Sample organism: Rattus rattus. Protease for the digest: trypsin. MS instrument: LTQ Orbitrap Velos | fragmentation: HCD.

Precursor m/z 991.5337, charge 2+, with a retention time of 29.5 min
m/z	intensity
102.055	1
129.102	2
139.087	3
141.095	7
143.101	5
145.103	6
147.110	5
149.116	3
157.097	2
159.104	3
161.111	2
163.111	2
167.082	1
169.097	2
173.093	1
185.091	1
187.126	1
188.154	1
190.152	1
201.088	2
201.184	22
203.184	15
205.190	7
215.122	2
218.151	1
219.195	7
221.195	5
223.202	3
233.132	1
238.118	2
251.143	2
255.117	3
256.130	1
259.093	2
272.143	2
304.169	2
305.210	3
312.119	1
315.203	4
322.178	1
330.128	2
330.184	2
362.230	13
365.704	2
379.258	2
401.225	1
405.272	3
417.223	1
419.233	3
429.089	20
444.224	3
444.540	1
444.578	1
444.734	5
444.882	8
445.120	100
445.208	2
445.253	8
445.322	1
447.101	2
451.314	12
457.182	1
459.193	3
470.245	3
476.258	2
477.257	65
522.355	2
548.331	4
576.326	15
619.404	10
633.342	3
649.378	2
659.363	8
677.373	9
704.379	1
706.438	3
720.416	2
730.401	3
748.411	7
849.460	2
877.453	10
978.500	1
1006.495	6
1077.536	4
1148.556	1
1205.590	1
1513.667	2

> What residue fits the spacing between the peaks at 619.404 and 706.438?
Observed difference: 87.034. Matching residue: serine (S). Residue mass: 87.032.

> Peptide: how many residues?
Number of residues: 15.

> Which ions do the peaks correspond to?
y1 = 451.314 | y2 = 522.355 | y3 = 619.404 | y4 = 706.438 | b1 = 362.230 | b2 = 477.257 | b3 = 576.326 | b4 = 677.373 | b5 = 748.411 | b6 = 877.453 | b7 = 1006.495 | b8 = 1077.536 | b9 = 1148.556 | b10 = 1205.590 | b4-H2O = 659.363 | b5-H2O = 730.401 | a3 = 548.331 | a4 = 649.378 | a5 = 720.416 | a6 = 849.460 | a7 = 978.500 | int(ASP-H2O) = 238.118 | int(ASP) = 256.130 | int(AEE-H2O) = 312.119 | int(AEE) = 330.128 | imm. E = 102.055 | tag ion = 305.210

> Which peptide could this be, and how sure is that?
(itraq8)-GDVTAEEAAGASPAK(itraq8)
P(correct): 99%

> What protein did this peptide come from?
MARCKS-related protein (Marcksl1, Q9EPH2, Rattus norvegicus), residues 11 to 25.